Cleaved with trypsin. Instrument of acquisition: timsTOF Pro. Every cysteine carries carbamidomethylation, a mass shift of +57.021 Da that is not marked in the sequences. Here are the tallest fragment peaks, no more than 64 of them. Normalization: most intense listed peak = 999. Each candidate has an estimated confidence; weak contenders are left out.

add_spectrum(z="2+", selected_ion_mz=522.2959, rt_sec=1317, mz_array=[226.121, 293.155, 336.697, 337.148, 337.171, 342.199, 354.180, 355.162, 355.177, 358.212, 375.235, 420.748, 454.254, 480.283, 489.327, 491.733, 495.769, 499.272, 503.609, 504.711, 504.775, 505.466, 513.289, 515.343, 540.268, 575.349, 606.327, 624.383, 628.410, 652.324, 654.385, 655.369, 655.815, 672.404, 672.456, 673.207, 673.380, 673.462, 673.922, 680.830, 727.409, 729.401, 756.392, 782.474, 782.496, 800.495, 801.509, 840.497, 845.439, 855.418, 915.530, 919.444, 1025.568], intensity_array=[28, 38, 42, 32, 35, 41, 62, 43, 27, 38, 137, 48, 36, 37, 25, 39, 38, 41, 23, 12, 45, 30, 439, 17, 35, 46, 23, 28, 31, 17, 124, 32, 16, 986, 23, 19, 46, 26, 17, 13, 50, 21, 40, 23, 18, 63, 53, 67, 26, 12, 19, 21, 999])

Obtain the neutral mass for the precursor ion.
With 1.00728 as the proton mass, (m/z − 1.00728) × 2 = 1042.577 Da.

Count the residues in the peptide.
Residues: 9.

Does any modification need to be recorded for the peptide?
Modifications to report: none.

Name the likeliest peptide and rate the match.
#1 QDKPSLSLR (0.99)

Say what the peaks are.
375.235 → y3
575.349 → y5
672.404 → y6
800.495 → y7
915.530 → y8
756.392 → b7
358.212 → y3-NH3
654.385 → y6-H2O
655.369 → y6-NH3
782.496 → y7-H2O
354.180 → b3-H2O
355.162 → b3-NH3
226.121 → b4-H2O(2+)
652.324 → b6-NH3
513.289 → precursor-H2O(2+)

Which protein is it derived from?
Iron complex outermembrane recepter protein (SAMN05444388_104265, A0A1M5MQV2), residues 122 to 130 (shared; other genes: 1).